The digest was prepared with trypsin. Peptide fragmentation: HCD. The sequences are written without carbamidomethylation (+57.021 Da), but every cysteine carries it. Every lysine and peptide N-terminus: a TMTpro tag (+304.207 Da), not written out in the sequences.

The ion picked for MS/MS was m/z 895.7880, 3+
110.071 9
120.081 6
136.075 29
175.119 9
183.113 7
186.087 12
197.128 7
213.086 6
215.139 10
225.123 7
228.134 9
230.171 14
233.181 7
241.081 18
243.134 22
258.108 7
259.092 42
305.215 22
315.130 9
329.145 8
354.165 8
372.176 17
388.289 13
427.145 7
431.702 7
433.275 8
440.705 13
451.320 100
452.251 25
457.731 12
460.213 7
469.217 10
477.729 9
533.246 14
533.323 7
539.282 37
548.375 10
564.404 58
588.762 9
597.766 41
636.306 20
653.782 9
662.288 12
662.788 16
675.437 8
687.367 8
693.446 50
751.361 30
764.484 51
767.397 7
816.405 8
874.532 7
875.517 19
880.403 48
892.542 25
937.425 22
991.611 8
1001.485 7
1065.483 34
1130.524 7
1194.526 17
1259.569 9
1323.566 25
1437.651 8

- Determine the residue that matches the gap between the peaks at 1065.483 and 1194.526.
  The residue matching the gap of 129.043 is glutamate (E), residue mass 129.043.

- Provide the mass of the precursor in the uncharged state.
  2684.342 Da, i.e. (m/z − 1.00728) × 3.

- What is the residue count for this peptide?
  Length: 18 residues.

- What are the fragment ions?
  - 451.320: y1 +K
- 564.404: y2 +L
- 693.446: y3 +E
- 764.484: y4 +A
- 892.542: y5 +Q
- 991.611: y6 +V
- 452.251: b1 +M(ox)
- 539.282: b2 +S
- 751.361: b4 +PD
- 880.403: b5 +E
- 937.425: b6 +G
- 1065.483: b7 +Q
- 1194.526: b8 +E
- 1323.566: b9 +E
- 675.437: y3-H2O
- 874.532: y5-H2O
- 875.517: y5-NH3
- 687.367: b4-CH4SO
- 816.405: b5-CH4SO
- 1001.485: b7-CH4SO
- 1130.524: b8-CH4SO
- 1259.569: b9-CH4SO
- 186.087: int. GQ
- 213.086: int. PD
- 215.139: int. EL-CO
- 225.123: int. EL-H2O
- 228.134: int. VQ
- 241.081: int. EE-H2O
- 243.134: int. EL
- 258.108: int. QE
- 259.092: int. EE
- 315.130: int. EGQ
- 329.145: int. QAE
- 354.165: int. EEL-H2O
- 372.176: int. EEL
- 305.215: tag ion

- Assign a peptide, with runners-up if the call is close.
  1. M(ox)SPDEGQEELEEVQAELK, 99%

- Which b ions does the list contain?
  b1, b2, b4, b5, b6, b7, b8 and b9.